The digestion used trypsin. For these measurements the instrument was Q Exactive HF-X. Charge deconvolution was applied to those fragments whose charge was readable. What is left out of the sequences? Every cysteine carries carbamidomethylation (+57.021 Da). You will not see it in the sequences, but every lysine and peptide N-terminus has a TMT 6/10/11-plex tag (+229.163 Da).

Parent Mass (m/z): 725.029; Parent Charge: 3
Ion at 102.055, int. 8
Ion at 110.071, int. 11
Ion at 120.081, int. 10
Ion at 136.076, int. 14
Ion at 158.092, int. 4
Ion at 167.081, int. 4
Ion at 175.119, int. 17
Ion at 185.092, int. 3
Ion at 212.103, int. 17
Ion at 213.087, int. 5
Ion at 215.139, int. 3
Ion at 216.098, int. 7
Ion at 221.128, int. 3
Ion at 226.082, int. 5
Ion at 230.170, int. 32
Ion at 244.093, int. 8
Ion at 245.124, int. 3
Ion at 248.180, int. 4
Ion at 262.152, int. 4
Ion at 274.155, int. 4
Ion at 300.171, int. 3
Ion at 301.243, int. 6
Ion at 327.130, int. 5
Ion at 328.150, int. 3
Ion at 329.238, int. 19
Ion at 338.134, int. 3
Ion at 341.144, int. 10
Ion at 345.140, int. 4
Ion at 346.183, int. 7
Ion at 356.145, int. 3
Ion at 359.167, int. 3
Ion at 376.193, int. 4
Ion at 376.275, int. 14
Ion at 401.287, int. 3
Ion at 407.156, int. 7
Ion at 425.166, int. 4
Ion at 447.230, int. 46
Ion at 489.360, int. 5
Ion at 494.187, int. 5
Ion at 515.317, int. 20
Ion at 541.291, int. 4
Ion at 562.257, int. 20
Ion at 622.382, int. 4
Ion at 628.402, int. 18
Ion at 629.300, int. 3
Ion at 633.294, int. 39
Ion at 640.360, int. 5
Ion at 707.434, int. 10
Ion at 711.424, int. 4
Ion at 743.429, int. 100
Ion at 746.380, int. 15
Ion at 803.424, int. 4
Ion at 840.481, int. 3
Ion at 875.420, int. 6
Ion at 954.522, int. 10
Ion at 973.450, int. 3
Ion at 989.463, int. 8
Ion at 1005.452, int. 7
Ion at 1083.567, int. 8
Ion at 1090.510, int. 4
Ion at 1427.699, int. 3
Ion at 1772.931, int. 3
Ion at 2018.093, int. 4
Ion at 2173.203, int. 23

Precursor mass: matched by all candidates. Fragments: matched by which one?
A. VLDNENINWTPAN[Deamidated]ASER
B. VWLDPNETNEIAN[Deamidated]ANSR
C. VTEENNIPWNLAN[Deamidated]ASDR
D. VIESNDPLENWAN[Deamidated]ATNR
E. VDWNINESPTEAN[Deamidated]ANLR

The peptide is VWLDPNETNEIAN[Deamidated]ANSR (B). b and y ions matched to peaks: 2 for A, 18 for B, 2 for C, 2 for D and 2 for E.

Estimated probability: 99%
Fragment matches: 175.12: y1 | 262.15: y2 | 376.19: y3 | 447.23: y4 | 562.26: y5 | 633.29: y6 | 746.38: y7 | 875.42: y8 | 989.46: y9 | 1090.51: y10 | 329.24: b1 | 515.32: b2 | 628.40: b3 | 743.43: b4 | 840.48: b5 | 954.52: b6 | 1083.57: b7 | 1427.70: b10 | 158.09: y1-NH3 | 245.12: y2-NH3 | 359.17: y3-NH3 | 301.24: a1 | 185.09: int DP-CO | 212.10: int PN | 213.09: int DP | 216.10: int TN | 226.08: int NE-H2O | 244.09: int NE | 300.17: int WL | 327.13: int DPN | 341.14: int PNE | 345.14: int NET | 102.06: imm E | 230.17: intact tag